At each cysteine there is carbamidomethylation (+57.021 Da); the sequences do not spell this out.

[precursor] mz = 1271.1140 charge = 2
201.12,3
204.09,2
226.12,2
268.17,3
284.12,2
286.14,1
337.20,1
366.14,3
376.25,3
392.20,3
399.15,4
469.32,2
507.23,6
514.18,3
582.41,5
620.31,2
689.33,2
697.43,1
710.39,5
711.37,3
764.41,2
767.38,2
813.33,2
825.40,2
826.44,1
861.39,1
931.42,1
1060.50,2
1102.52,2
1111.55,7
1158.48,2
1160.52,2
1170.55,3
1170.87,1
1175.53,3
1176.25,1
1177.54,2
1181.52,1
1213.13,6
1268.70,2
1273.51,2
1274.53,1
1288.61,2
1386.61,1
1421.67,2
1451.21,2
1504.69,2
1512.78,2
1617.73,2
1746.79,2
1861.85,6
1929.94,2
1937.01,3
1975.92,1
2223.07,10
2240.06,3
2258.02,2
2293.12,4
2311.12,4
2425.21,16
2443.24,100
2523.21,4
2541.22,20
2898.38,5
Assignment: R(+6.02)NDDIS(+79.97)ELEDLSELEDLK(+4.03)DAK(+4.03)
Assignment confidence: 0.99
Other possibilities: none found
Modified residues: a heavy SILAC label on R1, phosphorylation on S6, a SILAC label on K18 and a SILAC label on K21; Formula: C95[13C]6H160[2H]8N27O46P; Monoisotopic mass: 2540.2078 Da; Mass error: +2.2 ppm; Share of listed intensity explained: 29%; Bond coverage: 12 of 20; Organism: Homo sapiens; Precursor neutral mass: 2540.213 Da; Residues whose order the peaks leave open: R1-D3, S6-L8, S12-E15, A20-K21
What each peak is: 337.20 -> y3; 469.32 -> y4; 582.41 -> y5; 697.43 -> y6; 1268.70 -> y11; 1512.78 -> y13; 392.20 -> b3; 507.23 -> b4; 620.31 -> b5; 1158.48 -> b9; 1273.51 -> b10; 1386.61 -> b11; 1160.52 -> b19 2+; 1937.01 -> y17-H3PO4; 1181.52 -> y20-NH3 2+; 689.33 -> b6-H3PO4; 1060.50 -> b9-H3PO4; 1175.53 -> b10-H3PO4; 1288.61 -> b11-H3PO4; 1504.69 -> b13-H3PO4; 1746.79 -> b15-H3PO4; 1861.85 -> b16-H3PO4; 931.42 -> b16-H3PO4 2+; 1111.55 -> b19-H3PO4 2+; 2293.12 -> b20-H3PO4; 2541.22 -> precursor

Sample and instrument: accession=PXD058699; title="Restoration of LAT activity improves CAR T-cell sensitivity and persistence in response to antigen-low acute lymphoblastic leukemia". The sample material stems from Homo sapiens. The peptides come from proteins digested with trypsin. The mass spectrometer was Q Exactive HF-X. These are deconvoluted peaks, so an ion of higher charge, the precursor included, can appear at its 1+ m/z.